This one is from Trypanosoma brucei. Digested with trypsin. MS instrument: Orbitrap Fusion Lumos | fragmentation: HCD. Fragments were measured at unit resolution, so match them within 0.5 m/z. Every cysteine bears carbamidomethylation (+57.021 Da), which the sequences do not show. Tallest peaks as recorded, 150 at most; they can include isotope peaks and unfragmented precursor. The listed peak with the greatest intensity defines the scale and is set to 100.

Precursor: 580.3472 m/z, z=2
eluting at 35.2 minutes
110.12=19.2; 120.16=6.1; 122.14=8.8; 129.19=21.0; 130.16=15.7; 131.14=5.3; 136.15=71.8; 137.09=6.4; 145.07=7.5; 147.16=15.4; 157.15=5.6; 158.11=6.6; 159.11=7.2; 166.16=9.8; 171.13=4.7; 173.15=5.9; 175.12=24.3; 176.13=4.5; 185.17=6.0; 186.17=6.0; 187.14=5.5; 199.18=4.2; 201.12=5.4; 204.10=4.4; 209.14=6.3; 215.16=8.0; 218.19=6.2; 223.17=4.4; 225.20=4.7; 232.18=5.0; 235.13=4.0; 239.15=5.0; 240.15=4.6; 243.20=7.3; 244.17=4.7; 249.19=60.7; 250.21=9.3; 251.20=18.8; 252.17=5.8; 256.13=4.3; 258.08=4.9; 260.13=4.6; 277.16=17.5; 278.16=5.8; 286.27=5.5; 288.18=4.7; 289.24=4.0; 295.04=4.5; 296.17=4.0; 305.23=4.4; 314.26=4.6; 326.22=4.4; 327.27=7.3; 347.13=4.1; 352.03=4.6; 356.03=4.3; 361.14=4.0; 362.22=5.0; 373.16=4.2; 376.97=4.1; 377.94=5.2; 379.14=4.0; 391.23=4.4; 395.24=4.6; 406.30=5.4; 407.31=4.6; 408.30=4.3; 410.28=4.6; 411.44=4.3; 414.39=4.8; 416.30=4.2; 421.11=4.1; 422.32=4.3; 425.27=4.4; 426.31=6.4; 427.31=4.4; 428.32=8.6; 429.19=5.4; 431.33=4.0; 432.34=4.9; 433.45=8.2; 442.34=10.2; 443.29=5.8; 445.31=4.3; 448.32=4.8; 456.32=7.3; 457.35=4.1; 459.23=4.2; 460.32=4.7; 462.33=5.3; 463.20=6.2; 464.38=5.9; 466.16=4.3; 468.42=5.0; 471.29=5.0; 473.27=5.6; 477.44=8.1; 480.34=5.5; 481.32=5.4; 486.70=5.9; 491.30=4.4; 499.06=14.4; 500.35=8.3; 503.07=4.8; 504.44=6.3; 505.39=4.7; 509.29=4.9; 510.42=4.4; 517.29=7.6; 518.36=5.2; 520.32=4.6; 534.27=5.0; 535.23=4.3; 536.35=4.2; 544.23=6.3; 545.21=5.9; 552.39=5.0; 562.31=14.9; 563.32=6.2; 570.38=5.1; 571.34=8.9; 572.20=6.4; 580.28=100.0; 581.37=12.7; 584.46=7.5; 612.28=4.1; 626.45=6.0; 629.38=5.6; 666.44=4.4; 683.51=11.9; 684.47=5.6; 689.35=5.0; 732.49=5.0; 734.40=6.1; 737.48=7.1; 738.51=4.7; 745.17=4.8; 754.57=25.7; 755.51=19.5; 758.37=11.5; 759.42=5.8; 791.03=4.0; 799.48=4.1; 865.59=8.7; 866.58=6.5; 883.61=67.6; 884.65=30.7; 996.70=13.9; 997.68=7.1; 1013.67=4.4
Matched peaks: y1 +K at 147.16 | y2 +A at 218.19 | y4 +PL at 428.32 | y5 +R at 584.46 | y6 +V at 683.51 | y7 +A at 754.57 | y8 +E at 883.61 | y8^2+ at 442.34 | y9 +L at 996.70 | y9^2+ at 499.06 | b2 +YL at 277.16 | b3 +E at 406.30 | b6 +AVR at 732.49 | b9 +PLA at 1013.67 | y1-18 at 129.19 | y3-17 at 314.26 | y4-18 at 410.28 | y6-17 at 666.44 | y7-17 at 737.48 | y8-18 at 865.59 | b4-18 at 459.23 | a2 at 249.19 | prec-18^2+ at 571.34 | y6 M+1 at 684.47 | y8 M+1 at 884.65 | y9 M+1 at 997.68
Possible identities:
  YLEAVRPLAK, probability 99%
Elemental formula: C54H90N14O14
Precursor mass error: +3.2 ppm
Share of listed intensity explained: 29%
Cleavages seen: 8 of 9
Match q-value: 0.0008
Protein: Uncharacterized protein (Tb03.30P12.1020, Q57ZA6)
Residues: 633-642
Organism: Trypanosoma brucei
Order not shown by the fragments: P7-L8